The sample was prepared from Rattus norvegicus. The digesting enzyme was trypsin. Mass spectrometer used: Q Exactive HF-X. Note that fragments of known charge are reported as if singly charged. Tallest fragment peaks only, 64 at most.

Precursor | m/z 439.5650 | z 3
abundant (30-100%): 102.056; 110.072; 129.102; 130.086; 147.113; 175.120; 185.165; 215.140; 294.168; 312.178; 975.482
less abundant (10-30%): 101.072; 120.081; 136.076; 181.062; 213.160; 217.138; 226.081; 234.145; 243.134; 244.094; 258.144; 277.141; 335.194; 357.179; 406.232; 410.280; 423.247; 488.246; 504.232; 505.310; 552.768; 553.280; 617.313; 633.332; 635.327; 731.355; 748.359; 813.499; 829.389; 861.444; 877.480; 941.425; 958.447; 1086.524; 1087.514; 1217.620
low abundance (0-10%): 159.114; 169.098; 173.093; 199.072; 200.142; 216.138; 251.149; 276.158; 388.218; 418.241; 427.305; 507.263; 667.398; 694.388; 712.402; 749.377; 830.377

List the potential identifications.
VLENLDRSNEK [0.99]

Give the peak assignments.
147.113 is y1, 276.158 is y2, 633.332 is y5, 748.359 is y6, 861.444 is y7, 975.482 is y8, 488.246 is y8++, 552.768 is y9++, 1217.620 is y10, 213.160 is b2, 129.102 is y1-H2O, 130.086 is y1-NH3, 258.144 is y2-H2O, 1086.524 is y9-H2O, 185.165 is a2, 357.179 is LEN internal, 102.056 is Imm-E